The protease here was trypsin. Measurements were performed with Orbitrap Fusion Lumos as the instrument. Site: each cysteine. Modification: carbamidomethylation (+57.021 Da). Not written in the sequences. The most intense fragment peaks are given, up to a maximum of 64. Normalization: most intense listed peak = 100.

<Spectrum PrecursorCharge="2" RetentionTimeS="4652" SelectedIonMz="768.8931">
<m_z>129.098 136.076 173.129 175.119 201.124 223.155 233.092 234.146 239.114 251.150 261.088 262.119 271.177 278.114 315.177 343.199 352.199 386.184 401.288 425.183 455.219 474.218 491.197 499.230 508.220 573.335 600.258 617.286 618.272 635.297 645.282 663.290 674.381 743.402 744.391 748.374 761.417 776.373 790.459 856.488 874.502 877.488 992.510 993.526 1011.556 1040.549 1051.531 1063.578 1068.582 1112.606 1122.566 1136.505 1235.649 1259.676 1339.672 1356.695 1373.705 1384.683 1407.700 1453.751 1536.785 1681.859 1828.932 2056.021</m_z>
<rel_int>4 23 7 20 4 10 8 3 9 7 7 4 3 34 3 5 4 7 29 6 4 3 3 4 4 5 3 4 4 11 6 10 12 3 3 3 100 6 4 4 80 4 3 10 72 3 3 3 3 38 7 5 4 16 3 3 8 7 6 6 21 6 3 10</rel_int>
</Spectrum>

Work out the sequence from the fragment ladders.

For the precursor at m/z 768.8931 in charge state 2+, the neutral mass is 1535.772 Da.

y series from the C-terminal end, starting value H2O + H+ (19.018):
y1 175.119: +156.101 = R
y3 401.288: +226.169 = a gap consistent with L/I + L/I
y5 573.335: +172.047 = possibly D + G
y6 674.381: +101.046 = T
y7 761.417: +87.036 = S
y8 874.502: +113.085 = L/I
y9 1011.556: +137.054 = H
y10 1112.606: +101.050 = T
y11 1259.676: +147.070 = F
Taking the last y ion from MH+ leaves 277.10 = possibly N + Y

Stepping through the b ions from the N-terminus, beginning from a proton (1.007):
b2 278.114: +277.107 = possibly N + Y
b3 425.183: +147.069 = F
b5 663.290: +238.107 = possibly H + T
b6 776.373: +113.083 = L/I
b? 1136.505: +360.132 = a gap, not read here
The whole peptide (MH+ - H2O) lies 382.26 above the last b ion, matching a gap, not read here

Sequence with mass gaps: [277.107 Da]FTHLST[172.047 Da][226.169 Da]R. L = Leu or Ile.

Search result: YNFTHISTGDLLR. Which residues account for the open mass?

YN weighs 277.106, for the gap of 277.107.
GD weighs 172.048, for the gap of 172.047.
LL weighs 226.168, for the gap of 226.169.
Whole peptide: calculated 1535.773 Da, measured 1535.772.

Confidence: 0.99
Matched peaks: 136.076 -> Y immonium, 173.129 -> internal IS-CO, 175.119 -> y1, 201.124 -> internal IS, 223.155 -> internal HI-CO, 239.114 -> internal TH, 251.150 -> internal HI, 261.088 -> b2-NH3, 262.119 -> internal NF, 271.177 -> y2-NH3, 278.114 -> b2, 352.199 -> internal THI, 386.184 -> internal FTH, 401.288 -> y3, 425.183 -> b3, 474.218 -> b8-NH3++, 508.220 -> b4-H2O, 573.335 -> y5, 635.297 -> a5, 645.282 -> b5-H2O, 663.290 -> b5, 674.381 -> y6, 743.402 -> y7-H2O, 744.391 -> y7-NH3, 748.374 -> a6, 761.417 -> y7, 776.373 -> b6, 856.488 -> y8-H2O, 874.502 -> y8, 1011.556 -> y9, 1112.606 -> y10, 1136.505 -> b10, 1259.676 -> y11, 1356.695 -> y12-NH3, 1536.785 -> prec